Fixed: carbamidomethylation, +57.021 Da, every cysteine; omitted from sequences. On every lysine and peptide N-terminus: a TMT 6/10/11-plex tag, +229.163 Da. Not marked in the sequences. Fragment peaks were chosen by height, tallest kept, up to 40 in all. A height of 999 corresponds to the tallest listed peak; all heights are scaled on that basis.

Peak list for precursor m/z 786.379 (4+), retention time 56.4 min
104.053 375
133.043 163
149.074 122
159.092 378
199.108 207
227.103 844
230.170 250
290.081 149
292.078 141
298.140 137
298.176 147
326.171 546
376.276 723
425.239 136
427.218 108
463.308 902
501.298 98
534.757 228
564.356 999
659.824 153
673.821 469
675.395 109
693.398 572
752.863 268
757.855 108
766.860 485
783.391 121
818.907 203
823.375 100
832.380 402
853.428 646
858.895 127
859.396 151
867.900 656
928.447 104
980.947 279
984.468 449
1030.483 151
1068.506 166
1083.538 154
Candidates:
  RDSFIGT(+79.97)PYWMAPEVVMCETSK (tentative, 55%)
  RDS(+79.97)FIGTPYWMAPEVVMCETSK (tentative, 40%)
Species: Mus musculus
Measured neutral mass: 3141.487 Da
Peak labels (best match): 104.053 M immonium; 133.043 C(cam) immonium; 159.092 W immonium; 199.108 internal-PE-CO; 227.103 internal-PE; 230.170 tag ion; 290.081 internal-CE; 292.078 internal-MC; 298.140 internal-APE; 326.171 internal-PEV; 376.276 y(1)+; 425.239 internal-PEVV; 427.218 y(5)++; 463.308 y(2)+; 501.298 b(2)+; 534.757 b(7)-H2O++; 564.356 y(3)+; 673.821 b(9)++; 693.398 y(4)+; 757.855 b(10)-H2O++; 766.860 b(10)++; 783.391 b(11)-H3PO4++; 818.907 b(12)-H3PO4++; 823.375 b(11)-H2O++; 832.380 b(11)++; 853.428 y(5)+; 858.895 b(12)-H2O++; 859.396 b(12)-H2O++ isotope; 867.900 b(12)++; 980.947 b(14)++; 984.468 y(6)+; 1030.483 b(15)++; 1068.506 b(7)-H2O+; 1083.538 y(7)+

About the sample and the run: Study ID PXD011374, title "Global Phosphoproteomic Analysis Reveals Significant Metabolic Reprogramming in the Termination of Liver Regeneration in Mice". The origin of the sample is Mus musculus. Digested with trypsin. Acquired on Q Exactive Plus with HCD.